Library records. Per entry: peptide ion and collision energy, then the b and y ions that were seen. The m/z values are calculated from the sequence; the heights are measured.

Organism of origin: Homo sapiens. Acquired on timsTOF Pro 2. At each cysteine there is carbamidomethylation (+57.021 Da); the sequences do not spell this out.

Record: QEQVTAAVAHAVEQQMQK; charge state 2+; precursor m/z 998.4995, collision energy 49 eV
386.167 72 b3
406.212 69 y3
534.270 100 y4
662.329 79 y5
728.357 34 b7
791.372 90 y6
827.426 44 b8
890.440 47 y7
898.463 43 b9
961.477 54 y8
1098.536 70 y9
1169.573 42 y10
1268.642 76 y11
1410.716 81 y13

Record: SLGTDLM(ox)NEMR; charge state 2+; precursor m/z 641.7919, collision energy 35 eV
258.145 32 b3
306.159 39 y2
474.219 35 b5
549.245 46 y4
696.280 100 y5
734.339 30 b7
809.364 35 y6
848.382 30 b8
924.391 20 y7
977.424 18 b9
1025.439 57 y8
1082.460 42 y9

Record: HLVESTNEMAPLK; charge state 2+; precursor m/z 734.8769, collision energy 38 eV
251.150 99 b2
357.250 100 y3
428.287 65 y4
479.261 75 b4
559.327 58 y5
566.293 35 b5
781.384 71 b7
802.413 81 y7
903.460 23 y8
910.427 32 b8
990.492 73 y9
1041.467 43 b9
1112.504 70 b10
1119.535 58 y10
1218.604 50 y11
1322.641 63 b12
1331.688 17 y12

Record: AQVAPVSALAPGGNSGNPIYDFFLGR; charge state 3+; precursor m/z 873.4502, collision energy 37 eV
116.574 2 y2(2+)
299.171 38 b3
345.224 10 y3
370.208 27 b4
467.261 22 b5
492.293 13 y4
564.298 23 y9(2+)
566.330 17 b6
621.319 30 y10(2+)
639.361 12 y5
649.830 14 y11(2+)
653.362 7 b7
693.346 27 y12(2+)
724.399 15 b8
750.367 21 y13(2+)
754.388 16 y6
807.389 17 y15(2+)
837.483 32 b9
855.915 100 y16(2+)
891.434 29 y17(2+)
908.520 80 b10
917.452 48 y7
947.976 15 y18(2+)
983.495 20 y19(2+)
1005.573 8 b11
1027.010 17 y20(2+)
1030.536 8 y8
1062.594 10 b12
1125.071 19 y22(2+)
1127.588 27 y9
1160.590 14 y23(2+)
1210.124 18 y24(2+)
1233.659 4 b14
1241.631 21 y10
1298.653 11 y11
1385.685 12 y12
1491.755 9 b17

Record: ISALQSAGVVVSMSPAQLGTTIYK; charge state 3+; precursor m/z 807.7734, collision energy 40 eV
272.160 66 b3
313.181 100 y5(2+)
513.303 75 b5
524.308 21 y4
546.308 78 y10(2+)
589.824 46 y11(2+)
600.335 25 b6
671.372 34 b7
682.377 66 y6
728.394 41 b8
748.395 81 y14(2+)
795.461 32 y7
827.462 71 b9
911.493 43 y18(2+)
923.520 36 y8
926.531 36 b10
994.557 27 y9
1025.599 35 b11
1091.609 41 y10
1178.642 55 y11

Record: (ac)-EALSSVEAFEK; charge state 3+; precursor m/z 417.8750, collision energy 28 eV
312.155 56 y5(2+)
405.206 58 y7(2+)
494.261 100 y4
758.357 57 b7
829.394 52 b8

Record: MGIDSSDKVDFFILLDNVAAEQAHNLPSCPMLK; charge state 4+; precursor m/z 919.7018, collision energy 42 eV
302.153 56 b3
524.734 38 b10(2+)
671.803 83 b12(2+)
728.345 100 b13(2+)
762.869 63 y13(2+)
784.887 54 b14(2+)
798.387 73 y14(2+)
832.406 26 y7
833.906 59 y15(2+)
883.440 52 y16(2+)
933.435 50 b9
940.461 40 y17(2+)
997.975 67 y18(2+)
1048.462 44 b10
1054.517 95 y19(2+)
1059.533 48 y9
1111.059 65 y20(2+)
1195.530 73 b11
1241.135 64 y22(2+)
1342.598 7 b12
1455.682 18 b13
1666.804 7 y15

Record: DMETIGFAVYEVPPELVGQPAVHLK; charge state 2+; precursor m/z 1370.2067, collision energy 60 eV
477.165 69 b4
496.324 78 y4
567.361 9 y5
590.249 45 b5
664.414 33 y6
794.339 82 b7
849.494 39 y8
865.376 88 b8
948.562 43 y9
964.444 100 b9
1256.550 68 b11
1287.742 68 y12
1355.619 92 b12
1384.795 66 y13

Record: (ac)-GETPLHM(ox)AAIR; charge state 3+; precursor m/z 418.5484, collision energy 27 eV
330.130 100 b3
427.182 79 b4
513.282 36 y9(2+)
540.263 78 b10(2+)
677.325 55 b6
827.456 45 y7
924.508 8 y8